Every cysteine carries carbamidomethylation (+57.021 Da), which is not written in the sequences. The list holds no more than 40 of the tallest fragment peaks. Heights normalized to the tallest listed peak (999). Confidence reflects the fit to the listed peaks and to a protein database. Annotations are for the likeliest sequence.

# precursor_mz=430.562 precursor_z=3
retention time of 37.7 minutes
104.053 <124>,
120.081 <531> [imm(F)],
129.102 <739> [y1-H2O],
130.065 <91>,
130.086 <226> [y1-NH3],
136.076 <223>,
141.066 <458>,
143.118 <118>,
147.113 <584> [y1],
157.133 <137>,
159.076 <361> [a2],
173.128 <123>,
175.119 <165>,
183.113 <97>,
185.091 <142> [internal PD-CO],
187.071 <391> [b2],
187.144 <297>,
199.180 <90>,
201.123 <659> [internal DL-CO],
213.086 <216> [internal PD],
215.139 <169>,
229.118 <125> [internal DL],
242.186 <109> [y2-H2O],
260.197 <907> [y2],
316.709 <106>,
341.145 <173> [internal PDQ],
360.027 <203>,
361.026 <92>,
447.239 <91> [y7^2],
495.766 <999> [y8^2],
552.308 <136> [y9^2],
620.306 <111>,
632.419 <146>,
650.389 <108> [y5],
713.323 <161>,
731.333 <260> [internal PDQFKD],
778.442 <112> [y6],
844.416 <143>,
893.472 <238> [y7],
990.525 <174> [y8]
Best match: ADLPDQFKDLK (confidence 99%)
PTMs: none | Neutral mass: 1288.664 Da | Cleavage: one end was not made by the enzyme

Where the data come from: Protease used: trypsin.